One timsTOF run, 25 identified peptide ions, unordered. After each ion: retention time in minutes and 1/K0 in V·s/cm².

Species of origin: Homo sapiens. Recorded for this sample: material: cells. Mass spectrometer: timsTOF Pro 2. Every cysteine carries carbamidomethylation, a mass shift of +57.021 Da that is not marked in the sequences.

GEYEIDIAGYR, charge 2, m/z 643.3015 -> 1/K0 0.928, RT 75.4 min
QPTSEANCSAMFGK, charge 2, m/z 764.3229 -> 1/K0 1.000, RT 47.7 min
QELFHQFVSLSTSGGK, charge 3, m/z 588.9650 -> 1/K0 0.814, RT 81.8 min
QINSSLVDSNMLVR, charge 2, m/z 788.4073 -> 1/K0 1.038, RT 79.4 min
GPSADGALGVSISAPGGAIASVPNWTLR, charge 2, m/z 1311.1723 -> 1/K0 1.338, RT 103.9 min
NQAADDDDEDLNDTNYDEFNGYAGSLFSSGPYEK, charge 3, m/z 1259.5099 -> 1/K0 1.090, RT 101.3 min
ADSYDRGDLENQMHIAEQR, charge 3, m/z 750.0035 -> 1/K0 0.939, RT 60.0 min
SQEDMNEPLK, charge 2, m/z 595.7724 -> 1/K0 0.880, RT 40.8 min
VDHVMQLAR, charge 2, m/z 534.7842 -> 1/K0 0.862, RT 40.9 min
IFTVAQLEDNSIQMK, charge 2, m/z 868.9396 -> 1/K0 1.091, RT 92.2 min
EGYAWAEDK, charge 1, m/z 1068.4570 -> 1/K0 1.438, RT 48.8 min
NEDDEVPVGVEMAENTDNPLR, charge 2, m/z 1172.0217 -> 1/K0 1.214, RT 90.0 min
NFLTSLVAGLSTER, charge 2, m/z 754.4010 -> 1/K0 1.003, RT 110.1 min
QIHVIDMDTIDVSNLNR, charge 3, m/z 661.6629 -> 1/K0 0.855, RT 88.0 min
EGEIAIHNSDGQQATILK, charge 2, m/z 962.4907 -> 1/K0 1.160, RT 57.8 min
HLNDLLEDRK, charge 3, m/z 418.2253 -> 1/K0 0.732, RT 41.8 min
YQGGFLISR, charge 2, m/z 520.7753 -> 1/K0 0.845, RT 62.5 min
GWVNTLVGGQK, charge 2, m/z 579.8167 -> 1/K0 0.885, RT 71.1 min
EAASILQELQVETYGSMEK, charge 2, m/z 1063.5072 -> 1/K0 1.191, RT 102.9 min
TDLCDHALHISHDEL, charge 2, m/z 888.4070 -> 1/K0 1.075, RT 64.8 min
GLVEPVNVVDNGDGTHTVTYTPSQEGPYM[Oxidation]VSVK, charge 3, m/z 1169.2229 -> 1/K0 1.081, RT 88.2 min
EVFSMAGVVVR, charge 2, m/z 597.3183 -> 1/K0 0.904, RT 82.8 min
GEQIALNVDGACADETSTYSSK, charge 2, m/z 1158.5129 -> 1/K0 1.212, RT 71.6 min
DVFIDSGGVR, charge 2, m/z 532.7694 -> 1/K0 0.830, RT 62.0 min
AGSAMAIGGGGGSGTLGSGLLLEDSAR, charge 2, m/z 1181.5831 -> 1/K0 1.246, RT 92.5 min